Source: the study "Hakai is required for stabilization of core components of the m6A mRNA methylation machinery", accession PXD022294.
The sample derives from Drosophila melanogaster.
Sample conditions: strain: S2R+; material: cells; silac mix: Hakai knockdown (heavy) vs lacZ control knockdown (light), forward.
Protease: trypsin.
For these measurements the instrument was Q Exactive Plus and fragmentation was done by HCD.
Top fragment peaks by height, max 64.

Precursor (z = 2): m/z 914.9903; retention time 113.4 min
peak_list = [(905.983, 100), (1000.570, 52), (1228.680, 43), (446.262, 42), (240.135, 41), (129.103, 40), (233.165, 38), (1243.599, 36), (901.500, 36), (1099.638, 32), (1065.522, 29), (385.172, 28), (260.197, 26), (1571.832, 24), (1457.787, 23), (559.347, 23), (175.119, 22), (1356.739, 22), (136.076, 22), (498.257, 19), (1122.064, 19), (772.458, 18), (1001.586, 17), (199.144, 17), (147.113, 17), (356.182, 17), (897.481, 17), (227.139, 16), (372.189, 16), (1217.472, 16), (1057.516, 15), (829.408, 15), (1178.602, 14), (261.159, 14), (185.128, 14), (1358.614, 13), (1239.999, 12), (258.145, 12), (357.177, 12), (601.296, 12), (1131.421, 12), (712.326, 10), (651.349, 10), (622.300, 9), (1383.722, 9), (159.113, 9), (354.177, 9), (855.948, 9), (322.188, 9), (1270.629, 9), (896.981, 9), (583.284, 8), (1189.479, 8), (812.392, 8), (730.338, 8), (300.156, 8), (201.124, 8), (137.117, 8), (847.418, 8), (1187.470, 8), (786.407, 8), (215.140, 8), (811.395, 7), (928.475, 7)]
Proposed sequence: EKNTQEVVENVIGELK
Confidence: high, 99%
Modified residues: none | Formula: C78H133N21O29 | Share of listed intensity explained: 59% | Bonds covered: 12 of 15 | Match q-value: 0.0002 | Species: Drosophila melanogaster | Order not fixed by the main ion series: E1-K2, N10-V11, G13-E14
Matched peaks: y1 = 147.11 | y2 = 260.20 | y4 = 446.26 | y5 = 559.35 | y7 = 772.46 | y8 = 901.50 | y9 = 1000.57 | y10 = 1099.64 | y11 = 1228.68 | y12 = 1356.74 | y13 = 1457.79 | y14 = 1571.83 | b2 = 258.15 | b3 = 372.19 | b5 = 601.30 | b6 = 730.34 | b7 = 829.41 | b8 = 928.48 | b9 = 1057.52 | b11 = 1270.63 | b12 = 1383.72 | y1-H2O = 129.10 | b2-H2O = 240.14 | b3-H2O = 354.18 | b5-H2O = 583.28 | b6-H2O = 712.33 | b7-H2O = 811.40 | parent-H2O++ = 905.98 | internal VV = 199.14 | internal IGE = 300.16 | internal QEV = 357.18